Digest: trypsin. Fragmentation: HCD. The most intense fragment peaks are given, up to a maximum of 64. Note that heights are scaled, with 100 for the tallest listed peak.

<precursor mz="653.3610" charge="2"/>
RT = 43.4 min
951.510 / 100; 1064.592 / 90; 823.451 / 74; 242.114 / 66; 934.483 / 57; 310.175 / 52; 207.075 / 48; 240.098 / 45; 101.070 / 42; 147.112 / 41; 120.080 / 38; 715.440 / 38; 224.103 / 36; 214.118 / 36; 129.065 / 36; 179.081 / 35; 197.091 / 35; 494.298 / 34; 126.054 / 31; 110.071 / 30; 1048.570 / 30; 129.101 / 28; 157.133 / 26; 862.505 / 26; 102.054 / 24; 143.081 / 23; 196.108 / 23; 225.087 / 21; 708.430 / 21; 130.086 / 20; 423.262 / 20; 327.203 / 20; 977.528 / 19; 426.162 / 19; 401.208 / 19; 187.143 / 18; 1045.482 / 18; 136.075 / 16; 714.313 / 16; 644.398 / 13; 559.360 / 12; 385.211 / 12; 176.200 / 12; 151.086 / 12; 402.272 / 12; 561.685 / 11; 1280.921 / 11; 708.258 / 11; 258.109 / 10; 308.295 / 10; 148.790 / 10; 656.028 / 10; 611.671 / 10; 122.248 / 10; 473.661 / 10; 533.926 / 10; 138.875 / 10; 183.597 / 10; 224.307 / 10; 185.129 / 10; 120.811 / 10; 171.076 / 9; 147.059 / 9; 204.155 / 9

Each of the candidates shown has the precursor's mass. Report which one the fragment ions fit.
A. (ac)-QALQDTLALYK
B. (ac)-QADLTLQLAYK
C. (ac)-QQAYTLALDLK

A fits best. Looking at matched b and y ions, we get 10 for A, 6 for B and 2 for C.

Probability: 0.99
Ions assigned:
imm Q	101.070
y1-H2O	129.101
y1-NH3	130.086
imm Y	136.075
a1	143.081
y1	147.112
int AL-CO	157.133
b1	171.076
int AL	185.129
a2	214.118
b2-H2O	224.103
b2-NH3	225.087
b2	242.114
y2	310.175
a3	327.203
y3	423.262
y4	494.298
y6	708.430
y7	823.451
y8-NH3	934.483
y8	951.510
y9	1064.592